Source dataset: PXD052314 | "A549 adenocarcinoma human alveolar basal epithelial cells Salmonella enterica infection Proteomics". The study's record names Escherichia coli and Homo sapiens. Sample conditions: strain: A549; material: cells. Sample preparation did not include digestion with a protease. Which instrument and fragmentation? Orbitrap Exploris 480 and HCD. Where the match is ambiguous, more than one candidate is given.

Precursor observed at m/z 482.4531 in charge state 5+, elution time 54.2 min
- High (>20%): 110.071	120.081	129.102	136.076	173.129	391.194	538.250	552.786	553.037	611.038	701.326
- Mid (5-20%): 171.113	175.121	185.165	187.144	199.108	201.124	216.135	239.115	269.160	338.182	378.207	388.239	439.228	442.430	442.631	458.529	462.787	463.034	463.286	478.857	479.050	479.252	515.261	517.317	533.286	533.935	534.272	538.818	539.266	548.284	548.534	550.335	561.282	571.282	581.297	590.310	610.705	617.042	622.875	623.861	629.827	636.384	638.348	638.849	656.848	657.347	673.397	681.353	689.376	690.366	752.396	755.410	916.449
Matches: {"SLHTKLEGFHTQISKYFSER": 0.99}
Elemental formula: C109H166N30O32
Monoisotopic mass: 2407.2284 Da
Precursor mass error: +0.3 ppm
Matched intensity: 41%
From protein: Proteasome activator complex subunit 1 (PSME1, Q06323)
Taxon: Homo sapiens
Residues whose order the peaks leave open: S1-L2, K5-E7, G8-H10, T11-Q12, S14-K15, Y16-F17, S18-E19
Peaks accounted for:
175.121 → y1
391.194 → y3
701.326 → y5
916.449 → y7
629.827 → y10++
533.935 → y13+++
657.347 → y16+++
442.430 → y18^5
201.124 → b2
338.182 → b3
439.228 → b4
690.366 → b12++
681.353 → b12-H2O++
173.129 → a2
478.857 → precursor-H2O^5
479.050 → precursor-NH3^5
110.071 → imm. H
120.081 → imm. F
136.076 → imm. Y
442.631 → y18^5 isotope
479.252 → precursor-NH3^5 isotope
534.272 → y13+++ isotope